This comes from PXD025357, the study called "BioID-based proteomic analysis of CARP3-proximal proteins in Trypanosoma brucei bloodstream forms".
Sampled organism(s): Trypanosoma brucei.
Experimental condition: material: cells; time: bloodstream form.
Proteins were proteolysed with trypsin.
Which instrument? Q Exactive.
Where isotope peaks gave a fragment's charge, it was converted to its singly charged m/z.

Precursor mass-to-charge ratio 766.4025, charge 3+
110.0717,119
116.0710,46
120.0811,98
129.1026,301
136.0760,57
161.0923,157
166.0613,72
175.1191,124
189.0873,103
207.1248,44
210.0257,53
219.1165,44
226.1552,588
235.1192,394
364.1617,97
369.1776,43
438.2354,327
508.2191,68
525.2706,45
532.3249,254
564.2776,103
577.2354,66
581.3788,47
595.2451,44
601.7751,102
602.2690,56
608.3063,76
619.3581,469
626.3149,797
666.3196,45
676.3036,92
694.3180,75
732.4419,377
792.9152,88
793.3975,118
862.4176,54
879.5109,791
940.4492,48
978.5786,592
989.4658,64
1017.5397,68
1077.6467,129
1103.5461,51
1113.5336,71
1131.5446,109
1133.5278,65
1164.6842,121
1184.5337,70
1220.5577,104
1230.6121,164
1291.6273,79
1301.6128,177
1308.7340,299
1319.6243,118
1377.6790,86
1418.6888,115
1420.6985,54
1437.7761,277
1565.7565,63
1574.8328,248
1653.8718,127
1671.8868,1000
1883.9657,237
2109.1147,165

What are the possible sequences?
* TSPKPDPHEGSSVVFLSPIFR, confident, 99%

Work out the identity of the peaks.
y1 = 175.1191, y4 = 532.3249, y5 = 619.3581, y6 = 732.4419, y7 = 879.5109, y8 = 978.5786, y9 = 1077.6467, y10 = 1164.6842, y12 = 1308.7340, y13 = 1437.7761, y14 = 1574.8328, y15 = 1671.8868, y17 = 1883.9657, y19 = 2109.1147, b2 = 189.0873, b6 = 626.3149, b9 = 989.4658, b11 = 1133.5278, b12 = 1220.5577, b13 = 1319.6243, b14 = 1418.6888, b15 = 1565.7565, y15-H2O = 1653.8718, b6-H2O = 608.3063, b12-H2O++ = 601.7751, b12-NH3++ = 602.2690, b13-H2O = 1301.6128, a2 = 161.0923, a13 = 1291.6273, internal PH-CO = 207.1248, internal PK = 226.1552, internal PH = 235.1192, internal PHE = 364.1617, internal PKPD = 438.2354, internal PHEGS = 508.2191, internal PHEGSS = 595.2451, immonium H = 110.0717, immonium F = 120.0811

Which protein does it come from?
RNA-binding protein (Tb11.01.5590, Q382D5), residues 145 to 165; number of other genes with the same peptide: 1.

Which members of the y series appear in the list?
y1, y4, y5, y6, y7, y8, y9, y10, y12, y13, y14, y15, y17 and y19.

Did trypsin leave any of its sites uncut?
No missed sites.